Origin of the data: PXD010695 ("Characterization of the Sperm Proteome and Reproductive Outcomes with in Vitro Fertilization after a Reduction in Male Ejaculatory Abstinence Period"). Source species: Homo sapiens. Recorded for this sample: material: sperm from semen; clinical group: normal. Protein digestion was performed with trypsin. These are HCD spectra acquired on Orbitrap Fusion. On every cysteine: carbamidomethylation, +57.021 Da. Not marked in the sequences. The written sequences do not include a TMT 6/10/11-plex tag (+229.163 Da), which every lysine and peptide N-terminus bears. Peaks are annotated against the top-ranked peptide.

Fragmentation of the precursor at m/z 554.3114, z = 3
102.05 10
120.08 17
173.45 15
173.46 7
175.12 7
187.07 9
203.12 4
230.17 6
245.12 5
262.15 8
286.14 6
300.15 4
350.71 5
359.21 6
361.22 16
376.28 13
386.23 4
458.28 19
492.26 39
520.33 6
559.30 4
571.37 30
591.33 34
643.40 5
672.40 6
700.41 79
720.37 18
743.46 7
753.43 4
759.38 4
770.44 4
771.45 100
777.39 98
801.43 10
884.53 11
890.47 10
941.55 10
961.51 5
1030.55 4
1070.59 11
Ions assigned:
175.12 → y1 +R
262.15 → y2 +S
361.22 → y3 +V
492.26 → y4 +M
591.33 → y5 +V
720.37 → y6 +E
777.39 → y7 +G
890.47 → y8 +L
961.51 → y9 +A
359.21 → b1 +E
458.28 → b2 +V
571.37 → b3 +L
700.41 → b4 +E
771.45 → b5 +A
884.53 → b6 +L
941.55 → b7 +G
1070.59 → b8 +E
245.12 → y2-NH3
759.38 → y7-H2O
753.43 → b5-H2O
187.07 → internal-GE
286.14 → internal-GEV
300.15 → internal-LGE
102.05 → imm(E)
230.17 → cleaved tag
Assignment: EVLEALGEVMVSR
ID confidence: 0.99
Modifications: only the fixed ones
Mass error: +3.3 ppm
Explained intensity: 83%
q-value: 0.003
Source protein: ATP-binding cassette sub-family F member 1 (ABCF1, Q8NE71)
Location: 830-842
Residues whose order the peaks leave open: none